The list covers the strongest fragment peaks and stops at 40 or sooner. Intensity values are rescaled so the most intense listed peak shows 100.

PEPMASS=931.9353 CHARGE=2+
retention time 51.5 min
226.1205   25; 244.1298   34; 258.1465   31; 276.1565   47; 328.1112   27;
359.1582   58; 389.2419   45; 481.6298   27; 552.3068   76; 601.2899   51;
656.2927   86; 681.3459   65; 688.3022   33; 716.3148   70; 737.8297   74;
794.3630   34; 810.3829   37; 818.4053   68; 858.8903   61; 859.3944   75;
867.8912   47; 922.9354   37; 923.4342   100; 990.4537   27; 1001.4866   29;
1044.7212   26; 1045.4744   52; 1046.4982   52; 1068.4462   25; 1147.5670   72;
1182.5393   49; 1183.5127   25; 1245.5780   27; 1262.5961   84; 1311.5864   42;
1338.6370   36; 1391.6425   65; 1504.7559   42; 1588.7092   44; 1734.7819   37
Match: KDDLEDTDIHEYLEK (prob. 0.99)
PTMs: none
Chemical formula: C80H123N19O32
Calculated mass: 1861.8582 Da
Error: -1.1 ppm
Share of listed intensity explained: 80%
Bonds covered: 12 of 14
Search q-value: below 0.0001
Protein match: GTPase IMAP family member 4 (Gimap4, Q99JY3)
Organism: Mus musculus
Order taken from the database: T7-I9
Peak identities:
b2-H2O 226.12
b2 244.13
y2-H2O 258.15
y2 276.16
b3 359.16
y3 389.24
y4 552.31
b5 601.29
b11++ 656.29
y5 681.35
b6 716.31
b12++ 737.83
b13++ 794.36
y13++ 810.38
y6 818.41
b14++ 858.89
y14-NH3++ 859.39
y14++ 867.89
precursor-H2O++ 922.94
precursor-NH3++ 923.43
b9 1045.47
y9 1147.57
b10 1182.54
y10-NH3 1245.58
y10 1262.60
b11 1311.59
y11 1391.64
y14 1734.78

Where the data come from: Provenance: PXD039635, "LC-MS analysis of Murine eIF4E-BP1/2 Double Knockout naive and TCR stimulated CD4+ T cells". Sample: Mus musculus. Conditions of this sample: material: CD4+ T cells. The proteins were cleaved with trypsin. Acquired on Orbitrap Fusion.